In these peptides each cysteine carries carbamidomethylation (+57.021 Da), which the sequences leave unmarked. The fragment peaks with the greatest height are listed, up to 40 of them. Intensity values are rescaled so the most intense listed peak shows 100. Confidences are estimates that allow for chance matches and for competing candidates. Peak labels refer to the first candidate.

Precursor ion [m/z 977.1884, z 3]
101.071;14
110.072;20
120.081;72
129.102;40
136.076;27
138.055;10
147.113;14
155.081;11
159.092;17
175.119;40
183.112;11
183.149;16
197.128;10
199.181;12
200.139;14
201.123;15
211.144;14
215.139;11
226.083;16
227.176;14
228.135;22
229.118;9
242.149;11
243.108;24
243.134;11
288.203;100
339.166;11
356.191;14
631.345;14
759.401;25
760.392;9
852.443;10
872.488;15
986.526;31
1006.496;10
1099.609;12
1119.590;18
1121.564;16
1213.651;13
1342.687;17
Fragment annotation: 175.12 (y1), 288.20 (y2), 631.35 (y5), 759.40 (y6), 872.49 (y7), 986.53 (y8), 1099.61 (y9), 1213.65 (y10), 1342.69 (y11), 211.14 (b2), 1006.50 (b9), 1119.59 (b10), 183.15 (a2), 155.08 (int PG), 183.11 (int SL-H2O), 199.18 (int LI-CO), 200.14 (int IN-CO), 201.12 (int SL), 215.14 (int IE-CO), 227.18 (int LI), 228.14 (int IN), 229.12 (int VE), 242.15 (int QI), 243.11 (int NQ), 243.13 (int IE), 356.19 (int INQ), 101.07 (imm. Q), 120.08 (imm. F)
Candidate: IPGFKFDNSLINQIENLNIQVEDIR (prob. 99%)
Modifications: none
Precursor error: +3.0 ppm
Explained intensity: 75%
Backbone bonds with an ion: 12 of 24

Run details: The sample is from Homo sapiens. Recorded for this sample: strain: HUVEC (primary human umbilical vein endothelial cells); material: endothelial cells; treatment: interleukin 1-beta; extract: cytoplasmic fraction; method: Q Exactive, data-dependent acquisition, label-free. Proteins were proteolysed with trypsin. For these spectra the fragmentation method was HCD.